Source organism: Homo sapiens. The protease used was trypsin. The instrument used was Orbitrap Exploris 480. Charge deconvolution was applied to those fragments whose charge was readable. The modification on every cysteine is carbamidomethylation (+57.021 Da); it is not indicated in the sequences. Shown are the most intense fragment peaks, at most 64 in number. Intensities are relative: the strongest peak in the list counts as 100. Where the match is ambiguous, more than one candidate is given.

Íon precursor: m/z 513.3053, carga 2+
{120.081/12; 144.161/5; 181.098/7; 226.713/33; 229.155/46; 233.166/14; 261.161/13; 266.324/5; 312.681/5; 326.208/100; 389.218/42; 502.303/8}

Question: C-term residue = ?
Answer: L/I, leucine or isoleucine.

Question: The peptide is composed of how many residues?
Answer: Residues: 9.

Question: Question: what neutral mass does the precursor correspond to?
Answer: 1024.596 Da = 2 × (m/z − 1.00728).

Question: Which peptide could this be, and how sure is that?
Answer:
1. LFQLPTPPL, 99%

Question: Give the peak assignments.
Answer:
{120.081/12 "Imm-F"; 144.161/5 "unassigned"; 181.098/7 "unassigned"; 226.713/33 "unassigned"; 229.155/46 "y2"; 233.166/14 "a2"; 261.161/13 "b2"; 266.324/5 "unassigned"; 312.681/5 "unassigned"; 326.208/100 "y3"; 389.218/42 "b3"; 502.303/8 "b4"}

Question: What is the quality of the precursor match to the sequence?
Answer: The calculated m/z equals 513.3051; accordingly, the error equals +0.3 ppm.